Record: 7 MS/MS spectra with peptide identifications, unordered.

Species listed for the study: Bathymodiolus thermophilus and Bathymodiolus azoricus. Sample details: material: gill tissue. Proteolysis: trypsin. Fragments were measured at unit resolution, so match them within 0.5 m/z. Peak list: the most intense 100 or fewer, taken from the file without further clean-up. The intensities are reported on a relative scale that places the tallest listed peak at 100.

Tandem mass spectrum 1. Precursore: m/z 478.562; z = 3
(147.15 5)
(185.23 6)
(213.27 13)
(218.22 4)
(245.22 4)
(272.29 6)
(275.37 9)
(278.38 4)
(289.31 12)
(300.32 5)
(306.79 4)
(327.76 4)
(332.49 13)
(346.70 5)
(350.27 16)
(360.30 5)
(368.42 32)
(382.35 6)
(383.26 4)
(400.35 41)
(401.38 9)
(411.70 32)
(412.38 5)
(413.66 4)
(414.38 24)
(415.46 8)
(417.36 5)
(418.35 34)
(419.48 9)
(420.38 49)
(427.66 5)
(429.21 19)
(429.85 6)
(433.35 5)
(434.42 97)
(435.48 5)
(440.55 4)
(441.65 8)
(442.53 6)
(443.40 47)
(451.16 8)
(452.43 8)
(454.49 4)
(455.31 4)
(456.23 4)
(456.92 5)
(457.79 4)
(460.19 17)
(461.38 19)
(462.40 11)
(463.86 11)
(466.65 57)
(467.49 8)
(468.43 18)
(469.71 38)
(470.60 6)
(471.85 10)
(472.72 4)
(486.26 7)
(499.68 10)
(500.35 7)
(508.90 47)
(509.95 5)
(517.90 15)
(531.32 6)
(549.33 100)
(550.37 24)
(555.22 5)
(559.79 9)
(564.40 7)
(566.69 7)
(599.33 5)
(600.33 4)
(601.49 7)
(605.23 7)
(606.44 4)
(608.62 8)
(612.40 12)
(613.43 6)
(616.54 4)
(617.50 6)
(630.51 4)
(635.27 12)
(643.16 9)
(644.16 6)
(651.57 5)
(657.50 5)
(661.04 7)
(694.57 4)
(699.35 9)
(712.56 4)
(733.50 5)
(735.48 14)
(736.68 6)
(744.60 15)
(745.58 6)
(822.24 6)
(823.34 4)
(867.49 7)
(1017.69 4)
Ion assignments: 147.15 y(1), 218.22 y(2), 272.29 y(3)-NH3, 275.37 y(5)^2+, 289.31 y(3), 306.79 b(6)^2+, 350.27 b(7)^2+, 368.42 y(6)^2+, 382.35 b(4)-H2O, 400.35 b(4), 401.38 b(4) isotope, 411.70 y(7)^2+, 418.35 y(4), 419.48 y(4) isotope, 434.42 b(8)-H2O^2+, 443.40 b(8)^2+, 469.71 y(8)^2+, 508.90 b(9)^2+, 517.90 y(9)^2+, 531.32 y(5)-H2O, 549.33 y(5), 550.37 y(5) isotope, 612.40 b(6), 613.43 b(6) isotope, 699.35 b(7), 735.48 y(6), 736.68 y(6) isotope, 867.49 b(8)-H2O
Leading candidate: KDGVPDSWMEAAK
Estimated confidence: 0.99
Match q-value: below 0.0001 | Residues whose order the peaks leave open: K1-V4

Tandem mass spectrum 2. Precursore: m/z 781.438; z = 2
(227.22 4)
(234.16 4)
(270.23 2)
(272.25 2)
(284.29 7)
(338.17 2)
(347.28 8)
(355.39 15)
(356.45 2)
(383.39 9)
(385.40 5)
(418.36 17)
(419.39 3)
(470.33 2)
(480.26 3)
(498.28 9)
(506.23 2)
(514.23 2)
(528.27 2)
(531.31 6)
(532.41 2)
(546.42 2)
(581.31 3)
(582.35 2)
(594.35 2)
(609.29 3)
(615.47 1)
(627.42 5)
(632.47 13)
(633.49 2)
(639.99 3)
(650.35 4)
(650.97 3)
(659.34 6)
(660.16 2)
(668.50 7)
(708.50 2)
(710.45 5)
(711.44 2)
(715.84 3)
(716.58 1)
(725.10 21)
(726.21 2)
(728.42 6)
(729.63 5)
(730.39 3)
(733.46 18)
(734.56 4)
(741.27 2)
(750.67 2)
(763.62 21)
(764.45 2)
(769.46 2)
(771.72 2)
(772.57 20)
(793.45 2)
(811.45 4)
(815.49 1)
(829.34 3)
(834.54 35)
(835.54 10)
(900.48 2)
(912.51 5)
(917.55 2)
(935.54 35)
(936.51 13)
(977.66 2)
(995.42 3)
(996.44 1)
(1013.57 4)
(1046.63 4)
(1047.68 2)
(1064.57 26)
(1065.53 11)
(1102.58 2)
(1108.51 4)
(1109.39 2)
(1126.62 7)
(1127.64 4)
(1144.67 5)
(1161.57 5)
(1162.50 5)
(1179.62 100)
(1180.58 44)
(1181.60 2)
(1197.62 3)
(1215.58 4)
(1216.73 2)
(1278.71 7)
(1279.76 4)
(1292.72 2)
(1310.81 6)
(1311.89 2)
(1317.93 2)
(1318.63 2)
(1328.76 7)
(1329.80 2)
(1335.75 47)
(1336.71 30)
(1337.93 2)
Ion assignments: 227.22 b(2), 234.16 y(2), 284.29 b(3), 347.28 y(3), 355.39 a(4), 383.39 b(4), 418.36 y(4), 419.39 y(4) isotope, 470.33 a(5), 480.26 b(5)-H2O, 498.28 b(5), 531.31 y(5), 532.41 y(5) isotope, 609.29 b(6)-H2O, 627.42 b(6), 632.47 y(6), 633.49 y(6) isotope, 639.99 y(12)^2+, 668.50 y(13)^2+, 710.45 b(7)-H2O, 711.44 b(7)-H2O isotope, 725.10 y(14)^2+, 728.42 b(7), 733.46 y(7), 734.56 y(7) isotope, 772.57 p-H2O^2+, 811.45 b(8)-H2O, 834.54 y(8), 835.54 y(8) isotope, 912.51 b(9)-H2O, 935.54 y(9), 936.51 y(9) isotope, 1013.57 b(10)-H2O, 1046.63 y(10)-H2O, 1064.57 y(10), 1065.53 y(10) isotope, 1126.62 b(11)-H2O, 1127.64 b(11)-H2O isotope, 1144.67 b(11), 1161.57 y(11)-H2O, 1179.62 y(11), 1180.58 y(11) isotope, 1197.62 b(12)-H2O, 1278.71 y(12), 1279.76 y(12) isotope, 1310.81 b(13)-H2O, 1311.89 b(13)-H2O isotope, 1328.76 b(13), 1329.80 b(13) isotope, 1335.75 y(13), 1336.71 y(13) isotope
Leading candidate: ILGVDETTTTIALSK
Estimated confidence: 0.99
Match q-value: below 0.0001 | Residues whose order the peaks leave open: S14-K15

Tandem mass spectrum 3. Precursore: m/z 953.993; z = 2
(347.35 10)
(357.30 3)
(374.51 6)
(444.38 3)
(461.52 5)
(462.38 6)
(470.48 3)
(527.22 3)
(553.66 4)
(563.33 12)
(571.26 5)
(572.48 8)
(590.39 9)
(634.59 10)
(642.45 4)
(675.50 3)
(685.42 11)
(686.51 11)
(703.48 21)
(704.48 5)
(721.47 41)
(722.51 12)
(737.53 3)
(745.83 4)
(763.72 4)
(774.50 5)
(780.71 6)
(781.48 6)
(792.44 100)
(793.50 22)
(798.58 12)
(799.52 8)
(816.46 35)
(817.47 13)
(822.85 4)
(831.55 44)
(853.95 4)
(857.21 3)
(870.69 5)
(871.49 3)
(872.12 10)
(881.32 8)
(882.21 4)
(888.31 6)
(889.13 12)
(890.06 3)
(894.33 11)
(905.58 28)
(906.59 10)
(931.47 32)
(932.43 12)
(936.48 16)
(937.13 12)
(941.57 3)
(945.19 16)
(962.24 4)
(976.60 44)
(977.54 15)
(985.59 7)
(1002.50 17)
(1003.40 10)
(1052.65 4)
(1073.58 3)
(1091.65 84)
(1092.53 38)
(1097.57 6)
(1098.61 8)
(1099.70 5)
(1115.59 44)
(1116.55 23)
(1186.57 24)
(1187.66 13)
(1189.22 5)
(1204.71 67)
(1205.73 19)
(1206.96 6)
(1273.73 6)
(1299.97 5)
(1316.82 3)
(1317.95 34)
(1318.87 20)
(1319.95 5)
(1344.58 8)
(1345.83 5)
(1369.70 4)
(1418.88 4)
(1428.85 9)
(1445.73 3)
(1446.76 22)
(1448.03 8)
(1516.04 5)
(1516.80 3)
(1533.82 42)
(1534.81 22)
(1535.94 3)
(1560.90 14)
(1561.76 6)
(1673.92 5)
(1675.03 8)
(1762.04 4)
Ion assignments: 347.35 y(3), 357.30 b(3)-NH3, 462.38 y(4), 563.33 y(5), 590.39 b(5), 675.50 a(6), 685.42 b(6)-H2O, 703.48 b(6) or y(7)-H2O, 721.47 y(7), 722.51 y(7) isotope, 774.50 y(8)-H2O, 792.44 y(8), 793.50 y(8) isotope, 798.58 b(7)-H2O, 816.46 b(7), 817.47 b(7) isotope, 831.55 y(16)^2+, 905.58 y(9), 906.59 y(9) isotope, 931.47 b(8), 932.43 b(8) isotope, 945.19 p-H2O^2+, 976.60 y(10), 977.54 y(10) isotope, 985.59 b(9)-NH3, 1002.50 b(9), 1003.40 b(9) isotope, 1073.58 y(11)-H2O, 1091.65 y(11), 1092.53 y(11) isotope, 1097.57 b(10)-H2O, 1098.61 b(10)-NH3, 1099.70 b(10)-NH3 isotope, 1115.59 b(10), 1116.55 b(10) isotope, 1186.57 b(11), 1204.71 y(12), 1205.73 y(12) isotope, 1273.73 b(12), 1316.82 a(13), 1317.95 y(13), 1318.87 y(13) isotope, 1344.58 b(13), 1428.85 y(14)-H2O or b(14)-NH3, 1445.73 b(14), 1446.76 y(14), 1533.82 y(15), 1534.81 y(15) isotope, 1560.90 b(15), 1561.76 b(15) isotope, 1673.92 b(16)
Leading candidate: MNKSELIDAIASATDLSK
Estimated confidence: 0.99
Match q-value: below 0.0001 | Residues whose order the peaks leave open: M1-N2, S17-K18

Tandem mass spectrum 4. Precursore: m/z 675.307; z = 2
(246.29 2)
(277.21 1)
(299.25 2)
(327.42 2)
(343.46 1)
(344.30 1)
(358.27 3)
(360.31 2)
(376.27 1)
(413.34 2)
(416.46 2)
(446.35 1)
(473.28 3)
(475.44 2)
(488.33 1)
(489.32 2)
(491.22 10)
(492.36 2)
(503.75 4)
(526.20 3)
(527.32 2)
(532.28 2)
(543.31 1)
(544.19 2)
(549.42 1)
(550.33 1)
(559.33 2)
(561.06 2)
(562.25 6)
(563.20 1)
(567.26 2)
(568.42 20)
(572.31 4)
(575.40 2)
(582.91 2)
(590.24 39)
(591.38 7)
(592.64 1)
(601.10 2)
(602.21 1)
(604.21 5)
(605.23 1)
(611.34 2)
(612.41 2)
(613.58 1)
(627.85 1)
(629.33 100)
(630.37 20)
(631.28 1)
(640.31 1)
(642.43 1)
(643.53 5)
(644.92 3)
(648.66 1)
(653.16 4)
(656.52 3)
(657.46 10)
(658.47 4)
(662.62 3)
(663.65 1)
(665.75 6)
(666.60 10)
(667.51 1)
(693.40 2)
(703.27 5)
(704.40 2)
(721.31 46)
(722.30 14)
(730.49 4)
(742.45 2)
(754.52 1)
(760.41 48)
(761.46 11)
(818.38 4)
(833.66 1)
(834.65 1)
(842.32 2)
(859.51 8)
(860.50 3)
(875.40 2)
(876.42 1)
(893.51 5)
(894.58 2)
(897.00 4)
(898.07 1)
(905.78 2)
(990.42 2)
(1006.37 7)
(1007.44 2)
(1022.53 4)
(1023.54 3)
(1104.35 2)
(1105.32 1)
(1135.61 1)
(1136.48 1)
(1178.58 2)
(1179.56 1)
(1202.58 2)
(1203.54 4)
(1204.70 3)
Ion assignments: 473.28 b(4)-H2O, 491.22 b(4), 492.36 b(4) isotope, 503.75 y(9)^2+, 532.28 y(5), 562.25 a(5), 568.42 y(10)^2+, 572.31 b(5)-H2O, 590.24 b(5), 591.38 b(5) isotope, 629.33 y(6), 630.37 y(6) isotope, 666.60 p-H2O^2+, 703.27 b(6)-H2O, 704.40 b(6)-H2O isotope, 721.31 b(6), 722.30 b(6) isotope, 760.41 y(7), 761.46 y(7) isotope, 818.38 b(7), 859.51 y(8), 860.50 y(8) isotope, 1203.54 b(11), 1204.70 b(11) isotope
Leading candidate: DVEM(ox)VMPGDNVK
Estimated confidence: 0.99
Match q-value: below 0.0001 | Residues whose order the peaks leave open: D1-V2, G8-V11

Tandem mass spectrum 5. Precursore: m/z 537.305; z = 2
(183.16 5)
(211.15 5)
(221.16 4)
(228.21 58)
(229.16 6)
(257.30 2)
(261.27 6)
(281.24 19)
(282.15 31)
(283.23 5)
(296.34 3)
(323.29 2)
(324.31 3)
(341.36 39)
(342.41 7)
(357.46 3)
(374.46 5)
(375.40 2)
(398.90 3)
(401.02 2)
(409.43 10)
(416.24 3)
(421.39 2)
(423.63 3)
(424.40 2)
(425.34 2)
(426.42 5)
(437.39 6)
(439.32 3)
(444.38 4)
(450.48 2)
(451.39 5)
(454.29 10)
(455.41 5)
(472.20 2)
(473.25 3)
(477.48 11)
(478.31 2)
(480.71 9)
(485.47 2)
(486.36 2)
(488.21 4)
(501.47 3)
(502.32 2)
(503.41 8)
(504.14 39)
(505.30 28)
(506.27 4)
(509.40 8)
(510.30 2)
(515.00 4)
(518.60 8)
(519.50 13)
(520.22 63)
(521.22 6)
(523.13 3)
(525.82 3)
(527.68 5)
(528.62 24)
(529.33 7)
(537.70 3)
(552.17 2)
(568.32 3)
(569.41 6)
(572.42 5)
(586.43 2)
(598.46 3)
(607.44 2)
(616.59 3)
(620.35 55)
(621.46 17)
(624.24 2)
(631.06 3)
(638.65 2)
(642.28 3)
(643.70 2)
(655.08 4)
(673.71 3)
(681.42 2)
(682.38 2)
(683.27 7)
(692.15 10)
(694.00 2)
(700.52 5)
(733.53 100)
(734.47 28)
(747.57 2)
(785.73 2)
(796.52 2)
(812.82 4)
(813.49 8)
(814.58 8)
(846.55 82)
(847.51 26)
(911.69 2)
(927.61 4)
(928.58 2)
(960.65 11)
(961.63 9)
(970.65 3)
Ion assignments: 211.15 b(2)-NH3, 228.21 b(2), 261.27 y(2), 323.29 b(3)-H2O, 324.31 b(3)-NH3, 341.36 b(3), 437.39 b(4)-NH3, 454.29 b(4), 480.71 y(8)^2+, 505.30 y(4), 506.27 y(4) isotope, 528.62 p-H2O^2+, 569.41 b(5), 620.35 y(5), 621.46 y(5) isotope, 700.52 b(6), 733.53 y(6), 734.47 y(6) isotope, 796.52 b(7)-NH3, 813.49 b(7), 846.55 y(7), 847.51 y(7) isotope, 927.61 b(8), 928.58 b(8) isotope, 960.65 y(8)
Leading candidate: INIIDMLNK
Estimated confidence: 0.99
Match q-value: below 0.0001 | Residues whose order the peaks leave open: none

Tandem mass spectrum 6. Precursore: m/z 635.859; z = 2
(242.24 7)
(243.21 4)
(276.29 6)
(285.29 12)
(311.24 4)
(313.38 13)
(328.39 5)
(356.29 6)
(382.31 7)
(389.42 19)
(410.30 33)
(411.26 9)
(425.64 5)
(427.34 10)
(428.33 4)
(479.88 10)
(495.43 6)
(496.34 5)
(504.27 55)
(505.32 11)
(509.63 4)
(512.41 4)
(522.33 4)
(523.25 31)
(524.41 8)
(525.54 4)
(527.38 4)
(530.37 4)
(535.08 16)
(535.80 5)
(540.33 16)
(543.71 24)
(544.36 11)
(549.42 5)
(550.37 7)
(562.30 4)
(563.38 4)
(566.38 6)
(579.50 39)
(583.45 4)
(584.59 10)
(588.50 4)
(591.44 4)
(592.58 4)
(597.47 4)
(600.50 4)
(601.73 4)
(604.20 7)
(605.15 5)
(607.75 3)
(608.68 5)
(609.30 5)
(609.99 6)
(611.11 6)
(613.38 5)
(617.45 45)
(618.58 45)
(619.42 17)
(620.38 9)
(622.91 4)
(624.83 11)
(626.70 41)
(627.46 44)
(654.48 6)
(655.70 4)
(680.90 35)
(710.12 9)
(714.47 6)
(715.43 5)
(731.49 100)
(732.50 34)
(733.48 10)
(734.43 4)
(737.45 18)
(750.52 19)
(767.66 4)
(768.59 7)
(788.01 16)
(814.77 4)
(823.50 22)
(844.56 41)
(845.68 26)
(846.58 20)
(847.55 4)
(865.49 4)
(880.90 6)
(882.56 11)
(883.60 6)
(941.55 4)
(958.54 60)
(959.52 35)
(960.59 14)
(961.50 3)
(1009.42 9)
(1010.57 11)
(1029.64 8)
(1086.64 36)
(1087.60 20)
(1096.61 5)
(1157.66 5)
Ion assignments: 242.24 b(3), 276.29 y(2), 285.29 a(4), 313.38 b(4), 389.42 y(3), 410.30 b(5)-NH3, 411.26 b(5)-NH3 isotope, 427.34 b(5), 479.88 y(8)^2+, 504.27 y(4), 505.32 y(4) isotope, 512.41 a(6), 522.33 b(6)-H2O, 540.33 b(6), 579.50 y(11)^2+, 617.45 y(5), 626.70 p-H2O^2+, 654.48 b(7), 714.47 y(6)-NH3, 731.49 y(6), 732.50 y(6) isotope, 750.52 b(8)-NH3, 844.56 y(7), 845.68 y(7) isotope, 865.49 b(9)-NH3, 882.56 b(9), 883.60 b(9) isotope, 941.55 y(8)-NH3, 958.54 y(8), 959.52 y(8) isotope, 1029.64 y(9), 1086.64 y(10), 1087.60 y(10) isotope, 1096.61 b(11), 1157.66 y(11)
Leading candidate: LAGANLNLDLTR
Estimated confidence: 0.99
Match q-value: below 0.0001 | Residues whose order the peaks leave open: none

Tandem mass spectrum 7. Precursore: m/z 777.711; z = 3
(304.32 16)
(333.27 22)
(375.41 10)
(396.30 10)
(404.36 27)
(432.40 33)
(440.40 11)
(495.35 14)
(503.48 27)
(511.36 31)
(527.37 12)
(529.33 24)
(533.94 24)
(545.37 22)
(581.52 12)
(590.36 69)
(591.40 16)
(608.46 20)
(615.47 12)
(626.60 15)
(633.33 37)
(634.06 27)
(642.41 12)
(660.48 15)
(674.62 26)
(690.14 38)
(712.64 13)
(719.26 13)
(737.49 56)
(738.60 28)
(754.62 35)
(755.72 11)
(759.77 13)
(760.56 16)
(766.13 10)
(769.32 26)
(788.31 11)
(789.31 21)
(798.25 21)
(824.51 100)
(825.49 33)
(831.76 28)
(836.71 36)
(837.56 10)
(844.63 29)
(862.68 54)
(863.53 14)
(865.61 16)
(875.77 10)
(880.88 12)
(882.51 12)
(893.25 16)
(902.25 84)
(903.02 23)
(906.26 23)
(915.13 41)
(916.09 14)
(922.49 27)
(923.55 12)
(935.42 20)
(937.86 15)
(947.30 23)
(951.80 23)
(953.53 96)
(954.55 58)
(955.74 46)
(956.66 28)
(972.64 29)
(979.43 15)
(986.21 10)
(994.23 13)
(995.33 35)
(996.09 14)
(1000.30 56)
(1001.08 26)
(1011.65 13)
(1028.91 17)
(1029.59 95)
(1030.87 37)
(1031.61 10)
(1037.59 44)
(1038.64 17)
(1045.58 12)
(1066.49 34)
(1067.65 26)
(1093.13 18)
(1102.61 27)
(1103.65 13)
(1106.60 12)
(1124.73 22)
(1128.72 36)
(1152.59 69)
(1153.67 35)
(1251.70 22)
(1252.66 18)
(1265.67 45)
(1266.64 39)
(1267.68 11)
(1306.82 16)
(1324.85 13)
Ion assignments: 333.27 y(3), 404.36 y(4), 503.48 y(5), 511.36 b(6)-H2O, 529.33 b(6), 590.36 y(6), 591.40 y(6) isotope, 615.47 y(11)^2+, 633.33 b(12)^2+, 642.41 b(7)-H2O, 660.48 b(7), 690.14 b(13)^2+, 737.49 y(7), 738.60 y(7) isotope, 754.62 b(14)^2+, 824.51 y(8), 825.49 y(8) isotope, 836.71 y(15)^2+, 862.68 b(16)-H2O^2+, 902.25 y(16)^2+, 915.13 b(17)^2+, 951.80 y(17)^2+, 953.53 y(9), 954.55 y(9) isotope, 995.33 y(18)^2+, 1000.30 b(19)^2+, 1030.87 y(19)^2+, 1045.58 b(10), 1066.49 y(10), 1067.65 y(10) isotope, 1093.13 b(21)^2+, 1102.61 b(11), 1103.65 b(11) isotope, 1265.67 b(12), 1266.64 b(12) isotope
Leading candidate: SAIASVMQQEGYIESFSVAGEK
Estimated confidence: 0.99
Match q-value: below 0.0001 | Residues whose order the peaks leave open: S1-I3, Q8-E10, G20-E21